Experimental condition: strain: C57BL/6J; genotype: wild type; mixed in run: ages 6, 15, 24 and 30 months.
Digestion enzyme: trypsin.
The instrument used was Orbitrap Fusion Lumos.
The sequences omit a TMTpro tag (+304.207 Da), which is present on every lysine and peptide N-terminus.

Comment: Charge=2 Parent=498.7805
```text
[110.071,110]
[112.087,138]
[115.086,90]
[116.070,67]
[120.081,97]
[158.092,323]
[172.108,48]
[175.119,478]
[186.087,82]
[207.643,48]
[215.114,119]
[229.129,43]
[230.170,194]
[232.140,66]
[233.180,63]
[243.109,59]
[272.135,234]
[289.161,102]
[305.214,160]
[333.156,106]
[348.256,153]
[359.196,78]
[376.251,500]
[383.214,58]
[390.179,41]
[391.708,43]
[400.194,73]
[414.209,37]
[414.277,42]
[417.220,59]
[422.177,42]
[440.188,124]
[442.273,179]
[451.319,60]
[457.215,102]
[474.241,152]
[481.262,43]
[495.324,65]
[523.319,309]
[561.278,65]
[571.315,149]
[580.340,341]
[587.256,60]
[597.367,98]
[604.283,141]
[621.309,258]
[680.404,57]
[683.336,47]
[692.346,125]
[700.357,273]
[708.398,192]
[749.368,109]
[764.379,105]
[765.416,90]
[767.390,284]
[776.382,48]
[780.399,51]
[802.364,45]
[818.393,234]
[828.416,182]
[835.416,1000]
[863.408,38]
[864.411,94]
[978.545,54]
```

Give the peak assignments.
- 175.119: y1
- 232.140: y2
- 289.161: y3
- 417.220: y4
- 474.241: y5
- 621.309: y6
- 376.251: b1
- 523.319: b2
- 580.340: b3
- 708.398: b4
- 765.416: b5
- 158.092: y1-NH3
- 215.114: y2-NH3
- 272.135: y3-NH3
- 400.194: y4-NH3
- 457.215: y5-NH3
- 604.283: y6-NH3
- 348.256: a1
- 495.324: a2
- 680.404: a4
- 186.087: int GQ
- 243.109: int GQG
- 333.156: int FGQ
- 390.179: int FGQG
- 112.087: imm(R-NH3)
- 120.081: imm(F)
- 305.214: whole tag

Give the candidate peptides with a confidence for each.
1. AFGQGGR - 0.99

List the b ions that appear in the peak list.
b1, b2, b3, b4 and b5.

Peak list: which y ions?
y1, y2, y3, y4, y5 and y6.